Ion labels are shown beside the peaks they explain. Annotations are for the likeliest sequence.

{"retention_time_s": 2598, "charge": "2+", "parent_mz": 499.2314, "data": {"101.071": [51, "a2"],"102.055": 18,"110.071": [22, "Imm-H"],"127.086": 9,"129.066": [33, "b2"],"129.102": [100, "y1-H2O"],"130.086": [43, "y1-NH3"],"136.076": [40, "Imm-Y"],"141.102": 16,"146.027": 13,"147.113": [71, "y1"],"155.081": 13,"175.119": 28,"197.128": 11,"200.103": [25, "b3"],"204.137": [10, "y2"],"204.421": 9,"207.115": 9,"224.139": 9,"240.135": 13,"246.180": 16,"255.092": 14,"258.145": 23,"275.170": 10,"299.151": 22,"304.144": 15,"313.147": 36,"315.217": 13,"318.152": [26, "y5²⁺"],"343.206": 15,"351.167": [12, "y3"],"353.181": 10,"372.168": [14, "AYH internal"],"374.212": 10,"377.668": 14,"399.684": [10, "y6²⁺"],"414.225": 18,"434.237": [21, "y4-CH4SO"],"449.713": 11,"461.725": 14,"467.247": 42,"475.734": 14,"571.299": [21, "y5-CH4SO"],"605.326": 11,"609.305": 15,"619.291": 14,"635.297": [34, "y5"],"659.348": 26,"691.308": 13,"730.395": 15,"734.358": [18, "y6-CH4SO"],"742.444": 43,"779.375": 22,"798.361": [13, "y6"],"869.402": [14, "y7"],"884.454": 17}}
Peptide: GAAYHFM[Oxidation]GK
Confidence in the match: 99%
Runners-up: nothing close
Modifications: oxidation on M7
Chemical formula: C45H64N12O12S
Theoretical neutral mass: 996.4487 Da
Explained intensity: 48%
Bonds covered: 6 of 8
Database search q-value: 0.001
Protein: ATP synthase subunit K, mitochondrial (ATP19, P81451)
Residues: 2-10
Taxon: Saccharomyces cerevisiae
Stretches of unproven order: G1-A2, H5-F6

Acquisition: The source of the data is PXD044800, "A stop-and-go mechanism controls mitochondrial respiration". The sample derives from Saccharomyces cerevisiae. Sample details: material: mitochondria. Proteins were subjected to digestion with trypsin. For these measurements the instrument was Orbitrap Exploris 480.